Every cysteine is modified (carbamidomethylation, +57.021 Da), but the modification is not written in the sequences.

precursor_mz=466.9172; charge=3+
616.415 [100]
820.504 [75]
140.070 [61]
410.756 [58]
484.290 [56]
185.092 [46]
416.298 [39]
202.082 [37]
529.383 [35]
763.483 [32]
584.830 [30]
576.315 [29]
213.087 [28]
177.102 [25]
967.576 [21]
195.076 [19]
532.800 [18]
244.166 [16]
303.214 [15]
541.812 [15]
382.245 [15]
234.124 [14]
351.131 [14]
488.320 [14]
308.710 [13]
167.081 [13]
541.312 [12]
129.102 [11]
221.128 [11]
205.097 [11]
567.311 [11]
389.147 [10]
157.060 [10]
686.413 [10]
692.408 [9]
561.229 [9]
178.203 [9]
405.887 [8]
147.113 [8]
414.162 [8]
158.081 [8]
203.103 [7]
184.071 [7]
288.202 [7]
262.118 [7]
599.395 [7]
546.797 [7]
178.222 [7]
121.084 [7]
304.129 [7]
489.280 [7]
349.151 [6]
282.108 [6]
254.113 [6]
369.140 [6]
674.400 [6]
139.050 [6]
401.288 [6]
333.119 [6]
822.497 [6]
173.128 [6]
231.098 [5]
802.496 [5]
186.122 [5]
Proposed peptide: ETSNFGFSLLRK
P(correct): 99%
Alternatives: none found
Modifications: none
Monoisotopic mass: 1397.7303 Da
Mass error: -0.4 ppm
Intensity explained: 67%
Bond coverage: 10 of 11
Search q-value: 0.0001
Order not fixed by the main ion series: E1-T2
What each peak is:
m/z 616.415: y5
m/z 820.504: y7
m/z 410.756: y7++
m/z 484.290: y8++
m/z 416.298: y3
m/z 202.082: SN internal
m/z 529.383: y4
m/z 763.483: y6
m/z 584.830: y10++
m/z 576.315: y10-NH3++
m/z 213.087: b2-H2O
m/z 177.102: FG-CO internal
m/z 967.576: y8
m/z 532.800: y9-NH3++
m/z 303.214: y2
m/z 541.812: y9++ iso1
m/z 382.245: y6++
m/z 234.124: NF-CO internal
m/z 308.710: y5++
m/z 541.312: y9++
m/z 129.102: y1-H2O
m/z 205.097: FG internal
m/z 561.229: b5-H2O
m/z 147.113: y1
m/z 414.162: b4-H2O
m/z 203.103: a2
m/z 184.071: SN-H2O internal
m/z 262.118: NF internal
m/z 349.151: SNF internal
m/z 231.098: b2
m/z 802.496: y7-H2O

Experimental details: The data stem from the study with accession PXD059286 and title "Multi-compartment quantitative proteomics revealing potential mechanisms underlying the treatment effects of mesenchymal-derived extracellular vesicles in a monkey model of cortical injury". Sample: Macaca mulatta. Sample conditions: material: depleted plasma; health: cortical injury of primary motor cortex; time: 14 days after injury (before second infusion). The proteins were cleaved with trypsin. Mass spectrometer: Orbitrap Fusion Lumos. Fragmentation method: HCD.